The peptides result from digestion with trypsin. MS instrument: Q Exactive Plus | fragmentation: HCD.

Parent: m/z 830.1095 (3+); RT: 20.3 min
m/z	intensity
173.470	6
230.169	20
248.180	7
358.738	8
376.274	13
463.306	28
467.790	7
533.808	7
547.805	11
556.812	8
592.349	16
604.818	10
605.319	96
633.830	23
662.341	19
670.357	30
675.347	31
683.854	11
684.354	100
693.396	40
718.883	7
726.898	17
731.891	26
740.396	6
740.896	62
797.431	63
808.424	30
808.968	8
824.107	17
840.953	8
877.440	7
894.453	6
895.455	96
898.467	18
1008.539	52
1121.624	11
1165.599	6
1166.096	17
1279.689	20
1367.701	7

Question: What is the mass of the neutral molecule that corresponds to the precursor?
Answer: Applying (m/z − 1.00728) × 3 yields 2487.307 Da.

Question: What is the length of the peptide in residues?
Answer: A total of 16 residues.

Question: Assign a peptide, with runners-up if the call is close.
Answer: [+229.1629]-K[+229.1629]EFAC[+57.0215]N[+0.9840]GTIISDTESK[+229.1629]
Probability: 99%

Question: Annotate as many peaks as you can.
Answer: 684.354 b8++, 895.455 y6+, 605.319 b6++, 797.431 b10++, 740.896 b9++, 1008.539 y7+, 693.396 y4+, 675.347 b8-H2O++, 808.424 y5+, 463.306 y2+, 731.891 b9-H2O++, 633.830 b7++, 1279.689 y10+, 230.169 cleaved tag, 898.467 b12++, 824.107 precursor-H2O+++, 592.349 y3+, 376.274 y1+, 1121.624 y8+, 547.805 b5++, 840.953 b11++, 358.738 b2++, 1367.701 b8+, 877.440 y6-H2O+, 467.790 b4++

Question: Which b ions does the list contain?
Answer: b2, b4, b5, b6, b7, b8, b9, b10, b11 and b12.